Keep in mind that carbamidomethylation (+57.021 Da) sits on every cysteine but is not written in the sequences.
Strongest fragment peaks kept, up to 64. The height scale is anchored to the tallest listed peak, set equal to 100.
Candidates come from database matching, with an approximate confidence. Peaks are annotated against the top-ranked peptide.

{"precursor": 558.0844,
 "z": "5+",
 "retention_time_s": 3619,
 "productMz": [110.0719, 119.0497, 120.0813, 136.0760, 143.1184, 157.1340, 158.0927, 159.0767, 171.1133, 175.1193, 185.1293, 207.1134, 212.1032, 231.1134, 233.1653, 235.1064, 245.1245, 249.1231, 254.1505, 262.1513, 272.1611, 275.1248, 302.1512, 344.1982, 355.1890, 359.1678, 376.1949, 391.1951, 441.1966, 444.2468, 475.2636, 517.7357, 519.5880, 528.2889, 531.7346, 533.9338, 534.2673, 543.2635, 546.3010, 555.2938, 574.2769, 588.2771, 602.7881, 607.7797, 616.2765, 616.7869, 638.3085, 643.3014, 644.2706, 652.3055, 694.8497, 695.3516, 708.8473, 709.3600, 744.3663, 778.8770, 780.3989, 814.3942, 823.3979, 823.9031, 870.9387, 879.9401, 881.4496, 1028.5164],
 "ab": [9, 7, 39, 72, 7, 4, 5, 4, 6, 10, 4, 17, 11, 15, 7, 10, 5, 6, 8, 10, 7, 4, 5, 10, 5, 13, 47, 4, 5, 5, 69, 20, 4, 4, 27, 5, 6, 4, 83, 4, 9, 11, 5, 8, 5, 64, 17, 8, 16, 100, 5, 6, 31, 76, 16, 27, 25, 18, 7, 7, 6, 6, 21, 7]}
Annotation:
175.1193 → y1
262.1513 → y2
376.1949 → y3
475.2636 → y4
546.3010 → y5
709.3600 → y6
355.1890 → y6(2+)
780.3989 → y7
881.4496 → y8
1028.5164 → y9
644.2706 → b5
531.7346 → b9(2+)
588.2771 → b10(2+)
616.7869 → b11(2+)
652.3055 → b12(2+)
708.8473 → b13(2+)
744.3663 → b14(2+)
823.3979 → b16(2+)
879.9401 → b17(2+)
158.0927 → y1-NH3
245.1245 → y2-NH3
359.1678 → y3-NH3
528.2889 → y5-H2O
441.1966 → b8-H2O(2+)
607.7797 → b11-H2O(2+)
643.3014 → b12-H2O(2+)
778.8770 → b15-H2O(2+)
814.3942 → b16-H2O(2+)
870.9387 → b17-H2O(2+)
616.2765 → a5
143.1184 → internal LG-CO
157.1340 → internal AL-CO
159.0767 → internal TG
171.1133 → internal LG
185.1293 → internal AL
207.1134 → internal AY-CO
231.1134 → internal FT-H2O
235.1064 → internal AY
249.1231 → internal FT
254.1505 → internal LAS-H2O
272.1611 → internal LAS
275.1248 → internal HH
110.0719 → H immonium
120.0813 → F immonium
136.0760 → Y immonium
823.9031 → b16(2+) isotope
Leading candidate: MTHHHPTGYLGALASALFTAYAVNSR
Estimated probability: 99%
Also possible: none
Mods: none
Elemental formula: C125H188N36O35S
Theoretical neutral mass: 2785.3759 Da
Mass error: +3.5 ppm
Matched intensity: 88%
Protein's organism: Homo sapiens
Neutral mass: 2785.386 Da
Residues whose order the peaks leave open: M1-H5, P6-Y9, S15-A16

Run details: The sample was obtained from Homo sapiens. Cleavage enzyme: trypsin. The spectra were recorded with HCD fragmentation.